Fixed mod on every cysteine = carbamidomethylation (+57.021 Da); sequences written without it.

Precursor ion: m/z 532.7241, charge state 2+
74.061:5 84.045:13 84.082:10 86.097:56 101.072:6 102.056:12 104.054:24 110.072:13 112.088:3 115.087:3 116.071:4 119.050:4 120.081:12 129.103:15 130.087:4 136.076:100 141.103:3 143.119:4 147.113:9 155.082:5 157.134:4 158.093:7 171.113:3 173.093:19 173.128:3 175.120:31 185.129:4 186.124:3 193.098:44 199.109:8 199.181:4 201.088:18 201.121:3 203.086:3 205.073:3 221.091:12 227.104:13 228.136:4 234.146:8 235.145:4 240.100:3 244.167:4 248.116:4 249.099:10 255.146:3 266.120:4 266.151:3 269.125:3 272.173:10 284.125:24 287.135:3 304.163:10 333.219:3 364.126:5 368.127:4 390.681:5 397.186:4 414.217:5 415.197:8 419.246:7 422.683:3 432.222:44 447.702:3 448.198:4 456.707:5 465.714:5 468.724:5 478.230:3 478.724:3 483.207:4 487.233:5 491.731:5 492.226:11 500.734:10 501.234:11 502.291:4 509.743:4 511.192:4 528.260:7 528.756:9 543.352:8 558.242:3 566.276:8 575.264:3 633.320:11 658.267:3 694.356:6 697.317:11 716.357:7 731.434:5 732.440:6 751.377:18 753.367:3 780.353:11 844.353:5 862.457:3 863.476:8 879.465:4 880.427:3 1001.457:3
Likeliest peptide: GYM(+15.99)MM(+15.99)FPR
Confidence: 0.95
Mods: oxidation on M3 and oxidation on M5
Chemical formula: C46H69N11O12S3
Monoisotopic mass: 1063.4289 Da
Explained intensity: 34%
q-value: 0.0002
From protein: Insulin receptor substrate 4 (IRS4, O14654)
Measured neutral mass: 1063.434 Da
Order taken from the database: G1-Y2
Annotated peaks: immonium M (104.054), immonium R-NH3 (112.088), immonium F (120.081), immonium Y (136.076), y1-NH3 (158.093), y1 (175.120), a2 (193.098), b2 (221.091), y2-NH3 (255.146), y2 (272.173), b3 (368.127), y6-CH4SO(2+) (390.681), y3 (419.246), y6(2+) (422.683), y4 (566.276), y5-CH4SO (633.320), y5 (697.317), y6-CH4SO (780.353), y6 (844.353)

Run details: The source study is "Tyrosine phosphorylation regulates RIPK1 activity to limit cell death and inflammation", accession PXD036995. This one is from Homo sapiens. Recorded for this sample: strain: HEK293T; material: cells; genotype: overexpression of Flag-tagged human RIPK1; treatment: anti-Flag pull-down of Flag-RIPK1; extract: anti-Flag immunoprecipitate, in-gel tryptic digest. Proteins were subjected to digestion with trypsin. The instrument in this experiment was Orbitrap Fusion; ions were fragmented by HCD.